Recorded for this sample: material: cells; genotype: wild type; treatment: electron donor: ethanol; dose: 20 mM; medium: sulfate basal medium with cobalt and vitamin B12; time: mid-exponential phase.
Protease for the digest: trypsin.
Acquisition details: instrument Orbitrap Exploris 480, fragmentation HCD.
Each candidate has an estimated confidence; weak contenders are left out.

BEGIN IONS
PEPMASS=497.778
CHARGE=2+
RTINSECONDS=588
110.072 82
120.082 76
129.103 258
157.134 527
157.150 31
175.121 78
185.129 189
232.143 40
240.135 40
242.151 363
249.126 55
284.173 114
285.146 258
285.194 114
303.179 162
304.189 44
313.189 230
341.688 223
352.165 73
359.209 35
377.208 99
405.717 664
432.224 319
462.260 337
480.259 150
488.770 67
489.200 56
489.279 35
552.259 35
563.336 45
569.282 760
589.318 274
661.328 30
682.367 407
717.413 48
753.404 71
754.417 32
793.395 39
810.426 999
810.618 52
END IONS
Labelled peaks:
- 175.121: y1
- 232.143: y2
- 303.179: y3
- 432.224: y4
- 569.282: y5
- 285.146: y5 2+
- 682.367: y6
- 341.688: y6 2+
- 753.404: y7
- 377.208: y7 2+
- 810.426: y8
- 405.717: y8 2+
- 462.260: y9 2+
- 185.129: b2
- 242.151: b3
- 313.189: b4
- 563.336: b6
- 552.259: y5-NH3
- 793.395: y8-NH3
- 157.134: a2
- 285.194: a4
- 488.770: precursor-H2O 2+
- 110.072: imm. H
Proposed sequence: ALGALHEAGR
Certainty: 99%
Molecular formula: C42H71N15O13
Theoretical neutral mass: 993.5356 Da
Intensity explained: 81%
Bonds covered: 9 of 9
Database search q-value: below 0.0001
Protein match: Uncharacterized protein (C3Y92_20480, A0A4P6HTY1)
Location: 612-621